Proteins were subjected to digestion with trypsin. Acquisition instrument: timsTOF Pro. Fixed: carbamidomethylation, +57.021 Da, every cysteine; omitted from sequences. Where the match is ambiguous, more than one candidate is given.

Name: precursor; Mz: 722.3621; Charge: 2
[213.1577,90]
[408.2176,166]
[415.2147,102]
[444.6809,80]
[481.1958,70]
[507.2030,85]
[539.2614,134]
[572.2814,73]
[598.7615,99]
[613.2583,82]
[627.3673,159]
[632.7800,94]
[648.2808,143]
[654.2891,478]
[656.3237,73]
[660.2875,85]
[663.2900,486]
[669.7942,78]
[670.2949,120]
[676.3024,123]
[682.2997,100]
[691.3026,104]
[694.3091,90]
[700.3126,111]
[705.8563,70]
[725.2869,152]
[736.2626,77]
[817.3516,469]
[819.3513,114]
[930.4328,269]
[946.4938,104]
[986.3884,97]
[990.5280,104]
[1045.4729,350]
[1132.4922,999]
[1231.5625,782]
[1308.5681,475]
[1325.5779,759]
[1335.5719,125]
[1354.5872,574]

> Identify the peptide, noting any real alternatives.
{"VIVSDLYDMNFK": 0.99}

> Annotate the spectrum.
  213.1577 b2
  408.2176 y3
  415.2147 IVSD internal
  507.2030 DLYD internal
  539.2614 y4
  627.3673 b6
  654.2891 y5
  817.3516 y6
  930.4328 y7
  1132.4922 y9
  1231.5625 y10

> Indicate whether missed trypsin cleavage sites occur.
There are none.

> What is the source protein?
Ribosyldihydronicotinamide dehydrogenase [quinone] (LOC113053277, A0A6P6KNT0, Carassius auratus), residues 37 to 48.